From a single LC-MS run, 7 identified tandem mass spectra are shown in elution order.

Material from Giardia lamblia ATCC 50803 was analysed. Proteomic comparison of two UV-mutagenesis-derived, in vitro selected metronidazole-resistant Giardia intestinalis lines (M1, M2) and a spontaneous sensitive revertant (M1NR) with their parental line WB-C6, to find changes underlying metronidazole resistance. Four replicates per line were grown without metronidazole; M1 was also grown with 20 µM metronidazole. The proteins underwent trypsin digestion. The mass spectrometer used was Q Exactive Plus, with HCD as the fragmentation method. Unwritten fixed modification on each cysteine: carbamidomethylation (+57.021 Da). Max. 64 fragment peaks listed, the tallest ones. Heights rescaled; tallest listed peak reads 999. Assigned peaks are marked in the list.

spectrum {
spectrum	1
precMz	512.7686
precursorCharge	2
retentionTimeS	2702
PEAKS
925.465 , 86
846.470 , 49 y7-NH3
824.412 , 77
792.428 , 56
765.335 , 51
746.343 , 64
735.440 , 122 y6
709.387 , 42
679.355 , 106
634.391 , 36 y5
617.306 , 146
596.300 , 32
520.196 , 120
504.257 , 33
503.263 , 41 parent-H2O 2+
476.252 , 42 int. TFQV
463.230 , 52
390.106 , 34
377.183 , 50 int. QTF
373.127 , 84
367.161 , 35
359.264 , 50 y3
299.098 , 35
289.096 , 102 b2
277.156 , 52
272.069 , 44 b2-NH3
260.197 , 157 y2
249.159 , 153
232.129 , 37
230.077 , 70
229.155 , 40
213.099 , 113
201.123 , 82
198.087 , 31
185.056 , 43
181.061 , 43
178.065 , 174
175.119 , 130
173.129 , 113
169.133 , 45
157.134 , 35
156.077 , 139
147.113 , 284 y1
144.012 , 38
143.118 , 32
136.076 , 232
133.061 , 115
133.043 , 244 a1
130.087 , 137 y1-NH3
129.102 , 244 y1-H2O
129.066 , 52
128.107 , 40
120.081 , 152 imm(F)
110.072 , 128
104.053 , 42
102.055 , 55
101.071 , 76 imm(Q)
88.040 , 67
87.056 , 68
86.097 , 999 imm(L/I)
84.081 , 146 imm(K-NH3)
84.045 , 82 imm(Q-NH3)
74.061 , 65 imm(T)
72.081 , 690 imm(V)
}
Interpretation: CQTFQVLK picked at isotope +1
Match confidence: 99%

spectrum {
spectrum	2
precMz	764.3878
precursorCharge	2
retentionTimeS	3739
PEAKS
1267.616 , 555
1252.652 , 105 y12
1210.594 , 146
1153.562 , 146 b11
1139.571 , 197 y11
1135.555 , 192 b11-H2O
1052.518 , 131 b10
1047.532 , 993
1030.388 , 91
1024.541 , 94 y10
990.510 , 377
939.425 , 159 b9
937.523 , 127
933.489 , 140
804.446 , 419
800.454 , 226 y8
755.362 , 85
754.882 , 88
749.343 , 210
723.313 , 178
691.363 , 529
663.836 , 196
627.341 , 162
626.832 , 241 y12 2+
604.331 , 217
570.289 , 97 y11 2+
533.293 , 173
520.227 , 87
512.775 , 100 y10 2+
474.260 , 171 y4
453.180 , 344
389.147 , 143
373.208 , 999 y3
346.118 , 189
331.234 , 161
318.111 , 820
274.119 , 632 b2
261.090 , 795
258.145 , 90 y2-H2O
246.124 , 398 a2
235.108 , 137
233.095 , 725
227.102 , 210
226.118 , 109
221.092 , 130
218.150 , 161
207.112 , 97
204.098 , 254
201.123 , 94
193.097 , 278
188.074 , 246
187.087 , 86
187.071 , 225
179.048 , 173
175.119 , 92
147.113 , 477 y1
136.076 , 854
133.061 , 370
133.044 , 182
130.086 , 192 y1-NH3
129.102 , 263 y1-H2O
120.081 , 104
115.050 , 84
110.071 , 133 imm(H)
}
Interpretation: SWLDSHGGVLTPEK picked at isotope +2
Match confidence: 99%

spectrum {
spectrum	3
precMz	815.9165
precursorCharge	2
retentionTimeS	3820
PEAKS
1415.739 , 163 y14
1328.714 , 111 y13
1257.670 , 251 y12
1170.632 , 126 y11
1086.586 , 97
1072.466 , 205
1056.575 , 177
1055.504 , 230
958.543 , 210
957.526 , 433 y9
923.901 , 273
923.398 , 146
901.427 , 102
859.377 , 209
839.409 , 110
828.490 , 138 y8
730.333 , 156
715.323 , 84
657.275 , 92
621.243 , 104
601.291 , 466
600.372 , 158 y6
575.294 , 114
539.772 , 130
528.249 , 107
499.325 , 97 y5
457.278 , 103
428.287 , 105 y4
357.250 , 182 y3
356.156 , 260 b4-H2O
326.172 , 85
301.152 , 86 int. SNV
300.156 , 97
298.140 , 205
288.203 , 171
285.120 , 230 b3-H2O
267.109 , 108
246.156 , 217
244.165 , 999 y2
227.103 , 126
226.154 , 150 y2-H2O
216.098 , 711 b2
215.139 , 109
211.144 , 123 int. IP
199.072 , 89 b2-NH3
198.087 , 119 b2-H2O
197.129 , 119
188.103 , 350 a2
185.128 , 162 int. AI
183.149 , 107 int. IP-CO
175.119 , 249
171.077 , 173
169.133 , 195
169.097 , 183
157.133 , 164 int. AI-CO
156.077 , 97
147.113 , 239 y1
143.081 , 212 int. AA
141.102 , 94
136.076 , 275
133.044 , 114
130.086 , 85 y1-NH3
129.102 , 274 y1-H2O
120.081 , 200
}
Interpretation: NTSASNVEEVTAAIPK
Match confidence: 99%

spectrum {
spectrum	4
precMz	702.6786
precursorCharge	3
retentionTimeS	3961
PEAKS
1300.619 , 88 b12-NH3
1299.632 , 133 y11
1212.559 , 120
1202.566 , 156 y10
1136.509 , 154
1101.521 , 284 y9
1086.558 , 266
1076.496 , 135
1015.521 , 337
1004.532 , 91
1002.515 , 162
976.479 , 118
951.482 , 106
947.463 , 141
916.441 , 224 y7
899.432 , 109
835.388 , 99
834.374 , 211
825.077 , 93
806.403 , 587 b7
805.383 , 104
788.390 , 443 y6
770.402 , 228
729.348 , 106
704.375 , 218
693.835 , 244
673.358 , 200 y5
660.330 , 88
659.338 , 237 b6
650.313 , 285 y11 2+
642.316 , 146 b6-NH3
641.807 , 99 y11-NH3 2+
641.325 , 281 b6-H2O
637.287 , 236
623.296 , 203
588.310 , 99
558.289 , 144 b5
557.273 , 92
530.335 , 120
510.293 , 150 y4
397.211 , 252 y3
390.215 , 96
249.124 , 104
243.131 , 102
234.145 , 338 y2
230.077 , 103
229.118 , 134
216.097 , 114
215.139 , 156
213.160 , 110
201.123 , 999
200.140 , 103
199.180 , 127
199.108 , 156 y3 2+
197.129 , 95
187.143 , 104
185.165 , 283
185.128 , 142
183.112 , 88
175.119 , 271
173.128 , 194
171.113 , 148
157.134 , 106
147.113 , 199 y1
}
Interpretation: KNDSITFPTGQQDYLYSK picked at isotope +1
Match confidence: 99%

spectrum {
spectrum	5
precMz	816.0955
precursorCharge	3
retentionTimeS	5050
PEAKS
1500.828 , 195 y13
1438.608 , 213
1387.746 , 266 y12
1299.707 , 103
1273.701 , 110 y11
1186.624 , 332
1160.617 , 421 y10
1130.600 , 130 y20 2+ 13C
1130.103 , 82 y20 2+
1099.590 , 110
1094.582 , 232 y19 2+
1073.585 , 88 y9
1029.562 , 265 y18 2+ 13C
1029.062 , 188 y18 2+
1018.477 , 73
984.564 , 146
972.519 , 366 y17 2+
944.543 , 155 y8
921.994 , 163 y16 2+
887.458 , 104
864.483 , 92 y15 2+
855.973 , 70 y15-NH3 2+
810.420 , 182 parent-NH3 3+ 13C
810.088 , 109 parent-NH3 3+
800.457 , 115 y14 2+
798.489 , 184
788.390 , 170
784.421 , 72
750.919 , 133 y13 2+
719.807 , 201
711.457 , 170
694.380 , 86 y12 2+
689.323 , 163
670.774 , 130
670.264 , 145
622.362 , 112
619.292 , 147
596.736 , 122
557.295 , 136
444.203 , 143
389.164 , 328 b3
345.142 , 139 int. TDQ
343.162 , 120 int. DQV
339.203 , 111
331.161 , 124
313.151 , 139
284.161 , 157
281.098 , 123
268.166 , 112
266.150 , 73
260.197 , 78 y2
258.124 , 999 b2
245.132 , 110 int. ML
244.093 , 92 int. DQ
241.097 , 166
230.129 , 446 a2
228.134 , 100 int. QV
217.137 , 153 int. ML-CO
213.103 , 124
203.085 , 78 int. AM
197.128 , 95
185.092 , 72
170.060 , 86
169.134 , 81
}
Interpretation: WAMLTDQVINISEKPTTEQLK picked at isotope +1
Match confidence: 99%

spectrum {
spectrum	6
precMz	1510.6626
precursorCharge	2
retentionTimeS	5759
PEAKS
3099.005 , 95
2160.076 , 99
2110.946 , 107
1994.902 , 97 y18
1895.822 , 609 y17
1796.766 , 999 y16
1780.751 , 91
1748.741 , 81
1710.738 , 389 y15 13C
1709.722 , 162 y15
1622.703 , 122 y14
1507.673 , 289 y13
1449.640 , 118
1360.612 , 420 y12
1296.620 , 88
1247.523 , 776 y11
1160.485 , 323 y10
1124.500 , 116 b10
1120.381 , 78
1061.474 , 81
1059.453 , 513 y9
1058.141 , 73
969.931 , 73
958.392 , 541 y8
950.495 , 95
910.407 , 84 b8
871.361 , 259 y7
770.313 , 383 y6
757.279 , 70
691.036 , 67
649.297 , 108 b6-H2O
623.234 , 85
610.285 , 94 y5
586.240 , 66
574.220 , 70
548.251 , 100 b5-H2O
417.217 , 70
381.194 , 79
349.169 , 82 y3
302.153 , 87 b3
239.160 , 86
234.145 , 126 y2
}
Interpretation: GIMTYTNEDVVSSDFLSTTSTCNFDSK picked at isotope +1
Match confidence: 99%

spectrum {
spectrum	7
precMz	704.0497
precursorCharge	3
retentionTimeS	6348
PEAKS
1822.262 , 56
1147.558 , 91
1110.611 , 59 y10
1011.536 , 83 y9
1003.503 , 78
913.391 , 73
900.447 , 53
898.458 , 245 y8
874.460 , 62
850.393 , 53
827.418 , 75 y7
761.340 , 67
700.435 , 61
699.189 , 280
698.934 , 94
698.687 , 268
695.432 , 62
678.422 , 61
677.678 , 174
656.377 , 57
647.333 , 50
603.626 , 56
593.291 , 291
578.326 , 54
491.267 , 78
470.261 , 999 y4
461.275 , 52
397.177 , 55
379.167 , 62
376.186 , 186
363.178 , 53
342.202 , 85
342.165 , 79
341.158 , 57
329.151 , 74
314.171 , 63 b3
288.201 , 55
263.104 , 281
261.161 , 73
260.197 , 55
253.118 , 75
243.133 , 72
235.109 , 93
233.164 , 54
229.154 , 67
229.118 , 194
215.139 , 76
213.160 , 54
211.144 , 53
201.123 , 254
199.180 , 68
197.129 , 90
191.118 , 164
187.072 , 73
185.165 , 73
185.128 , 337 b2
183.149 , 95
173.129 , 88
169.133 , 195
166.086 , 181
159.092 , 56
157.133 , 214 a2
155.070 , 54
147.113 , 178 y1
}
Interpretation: LAETVDALSVVIADEIPPEK picked at isotope +1
Match confidence: 90%